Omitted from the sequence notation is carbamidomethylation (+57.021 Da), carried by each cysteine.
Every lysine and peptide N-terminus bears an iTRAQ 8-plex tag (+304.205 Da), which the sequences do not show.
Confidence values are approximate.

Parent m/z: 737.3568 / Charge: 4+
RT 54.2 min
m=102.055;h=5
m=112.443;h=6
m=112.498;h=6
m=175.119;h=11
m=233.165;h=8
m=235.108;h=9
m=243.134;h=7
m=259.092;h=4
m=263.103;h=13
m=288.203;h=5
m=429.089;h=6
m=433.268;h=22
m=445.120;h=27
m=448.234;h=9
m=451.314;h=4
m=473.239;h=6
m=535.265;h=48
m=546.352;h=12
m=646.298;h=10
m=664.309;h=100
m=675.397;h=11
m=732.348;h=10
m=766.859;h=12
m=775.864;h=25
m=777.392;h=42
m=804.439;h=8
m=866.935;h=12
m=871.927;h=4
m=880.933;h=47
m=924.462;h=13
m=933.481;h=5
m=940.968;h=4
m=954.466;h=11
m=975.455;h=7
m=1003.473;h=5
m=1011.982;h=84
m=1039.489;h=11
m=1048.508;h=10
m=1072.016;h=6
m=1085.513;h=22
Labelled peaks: 175.12 y1 | 288.20 y2 | 448.23 y3 | 535.27 y4 | 664.31 y5 | 777.39 y6 | 924.46 y7 | 1039.49 y8 | 433.27 b1 | 546.35 b2 | 675.40 b3 | 804.44 b4 | 933.48 b5 | 1048.51 b6 | 732.35 b10 2+ | 775.86 b11 2+ | 880.93 b13 2+ | 954.47 b14 2+ | 1011.98 b15 2+ | 1085.51 b16 2+ | 646.30 y5-H2O | 766.86 b11-H2O 2+ | 871.93 b13-H2O 2+ | 1003.47 b15-NH3 2+ | 235.11 int(FD-CO) | 243.13 int(LE) | 259.09 int(EE) | 263.10 int(FD) | 473.24 int(PLFD) | 102.06 E immonium
Candidate peptides: {"QLEEEDGSRDSPLFDFIESCLR": "99%"}
Monoisotopic mass: 2945.4020 Da; Precursor error: -1.3 ppm; Explained intensity: 87%; Bond coverage: 17 of 21; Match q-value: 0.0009; Measured neutral mass: 2945.398 Da

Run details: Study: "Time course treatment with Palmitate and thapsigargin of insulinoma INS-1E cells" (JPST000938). Sampled organism(s): Rattus rattus. Experimental condition: material: INS-1E insulinoma cells; strain: INS-1E. Proteolysis was carried out with trypsin. Precursors were fragmented using HCD; instrument: LTQ Orbitrap Velos.